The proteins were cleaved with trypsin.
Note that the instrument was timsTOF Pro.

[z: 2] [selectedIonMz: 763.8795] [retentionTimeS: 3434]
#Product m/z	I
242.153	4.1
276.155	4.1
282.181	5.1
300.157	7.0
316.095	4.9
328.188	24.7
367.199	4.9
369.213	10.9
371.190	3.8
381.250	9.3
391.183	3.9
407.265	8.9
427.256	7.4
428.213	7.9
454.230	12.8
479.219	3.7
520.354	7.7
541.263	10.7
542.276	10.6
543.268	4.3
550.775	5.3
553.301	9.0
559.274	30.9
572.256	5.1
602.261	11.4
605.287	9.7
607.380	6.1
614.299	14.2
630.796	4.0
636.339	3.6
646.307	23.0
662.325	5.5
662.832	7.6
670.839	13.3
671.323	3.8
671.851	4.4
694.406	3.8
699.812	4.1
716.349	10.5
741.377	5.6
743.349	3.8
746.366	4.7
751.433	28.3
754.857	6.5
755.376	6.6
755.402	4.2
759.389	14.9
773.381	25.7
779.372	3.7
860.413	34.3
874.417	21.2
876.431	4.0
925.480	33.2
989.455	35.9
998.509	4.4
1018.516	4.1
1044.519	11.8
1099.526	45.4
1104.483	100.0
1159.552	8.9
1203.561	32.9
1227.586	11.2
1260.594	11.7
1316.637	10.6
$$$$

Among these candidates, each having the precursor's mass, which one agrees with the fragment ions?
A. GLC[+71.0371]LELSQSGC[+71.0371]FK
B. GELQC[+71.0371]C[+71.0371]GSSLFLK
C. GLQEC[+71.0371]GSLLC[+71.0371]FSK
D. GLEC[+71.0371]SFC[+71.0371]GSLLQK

B.

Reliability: confident
Peak assignments: b3 at 300.16, ELQ internal at 371.19, y3 at 407.27, b4 at 428.21, y4 at 520.35, y9-H2O 2+ at 541.26, b5 at 602.26, y10-H2O 2+ at 605.29, y5 at 607.38, y10 2+ at 614.30, y11-NH3 2+ at 662.33, y11-NH3 2+ M+1 at 662.83, y11 2+ at 670.84, y6 at 694.41, y7 at 751.43, y8 at 925.48, y9 at 1099.53, y10 at 1227.59